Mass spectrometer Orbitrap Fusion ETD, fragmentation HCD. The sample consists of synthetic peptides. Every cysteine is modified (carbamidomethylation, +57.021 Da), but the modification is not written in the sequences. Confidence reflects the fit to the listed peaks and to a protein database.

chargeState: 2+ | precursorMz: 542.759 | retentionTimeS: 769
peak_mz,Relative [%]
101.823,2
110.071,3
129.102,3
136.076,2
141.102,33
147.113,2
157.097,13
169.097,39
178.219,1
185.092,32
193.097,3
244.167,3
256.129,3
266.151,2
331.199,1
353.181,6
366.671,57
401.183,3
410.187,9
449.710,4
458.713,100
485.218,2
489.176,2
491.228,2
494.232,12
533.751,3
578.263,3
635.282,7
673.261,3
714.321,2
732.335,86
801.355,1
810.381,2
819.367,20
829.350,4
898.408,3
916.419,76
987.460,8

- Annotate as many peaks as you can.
  y1+ +K	147.113
y2+ +P	244.167
y3+ +S	331.199
y4+ +C	491.228
y5+ +S	578.263
y6+ +G	635.282
y7+ +P	732.335
y7++	366.671
y8+ +S	819.367
y8++	410.187
y9+ +P	916.419
y9++	458.713
y10+ +A	987.460
y10++	494.232
b2+ +PA	169.097
b3+ +P	266.151
b4+ +S	353.181
y1-H2O+	129.102
y7-H2O+	714.321
y8-H2O+	801.355
y8-H2O++	401.183
y9-H2O+	898.408
y9-H2O++	449.710
a2+	141.102
prec-H2O++	533.751
int PS-CO	157.097
int PS	185.092
int APS	256.129
int PGSCS	489.176

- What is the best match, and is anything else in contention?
  #1 PAPSPGSCSPK (99%)

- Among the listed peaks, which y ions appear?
  y1, y2, y3, y4, y5, y6, y7, y8, y9 and y10.